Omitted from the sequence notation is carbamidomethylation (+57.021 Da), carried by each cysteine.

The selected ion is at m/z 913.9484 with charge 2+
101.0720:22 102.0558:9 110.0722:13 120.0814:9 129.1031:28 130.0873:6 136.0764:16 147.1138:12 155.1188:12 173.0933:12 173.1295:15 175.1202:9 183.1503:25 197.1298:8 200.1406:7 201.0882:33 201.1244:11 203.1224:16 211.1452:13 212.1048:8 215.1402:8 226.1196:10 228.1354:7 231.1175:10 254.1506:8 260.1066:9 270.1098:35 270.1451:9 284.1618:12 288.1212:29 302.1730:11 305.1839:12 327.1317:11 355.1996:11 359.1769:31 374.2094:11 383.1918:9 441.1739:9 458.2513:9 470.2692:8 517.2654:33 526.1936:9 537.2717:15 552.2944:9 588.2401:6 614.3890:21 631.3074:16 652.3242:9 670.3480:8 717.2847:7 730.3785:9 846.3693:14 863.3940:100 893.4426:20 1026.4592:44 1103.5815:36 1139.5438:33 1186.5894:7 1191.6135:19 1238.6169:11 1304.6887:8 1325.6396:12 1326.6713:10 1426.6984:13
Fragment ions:
- 147.1138: y1+
- 537.2717: y4+
- 863.3940: y7+
- 1026.4592: y8+
- 1139.5438: y9+
- 1238.6169: y10+
- 1325.6396: y11+
- 1426.6984: y12+
- 201.0882: b2+
- 288.1212: b3+
- 129.1031: y1-H2O+
- 130.0873: y1-NH3+
- 846.3693: y7-NH3+
- 270.1098: b3-H2O+
- 383.1918: b4-H2O+
- 670.3480: b7-H2O+
- 173.0933: a2+
- 173.1295: int(SI-CO)
- 197.1298: int(IT-H2O)
- 201.1244: int(SI)
- 212.1048: int(PN)
- 215.1402: int(IT)
- 284.1618: int(SIT-H2O)
- 302.1730: int(SIT)
- 327.1317: int(PND)
- 374.2094: int(LYP)
- 441.1739: int(PNDN)
- 717.2847: int(PNDNFE)
- 102.0558: imm(E)
- 120.0814: imm(F)
- 136.0764: imm(Y)
Top candidate: AESITSVLYPNDNFEK
Conf.: 99%
Mods: none | Elemental formula: C81H123N19O29 | Monoisotopic mass: 1825.8734 Da | Share of listed intensity explained: 55% | Bond coverage: 10 of 15 | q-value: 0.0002 | Protein: Alpha-1,4 glucan phosphorylase (GPH1, A0A1D8PQQ3) | Species: Candida albicans | Measured neutral mass: 1825.882 Da | Stretches of unproven order: A1-E2, P10-D12, N13-E15

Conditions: Sample: Candida albicans. The sample: material: isolated mitochondria; extract: FASP trypsin digest. Digestion protease: trypsin. The instrument was LTQ Orbitrap Elite, and the fragmentation method was HCD.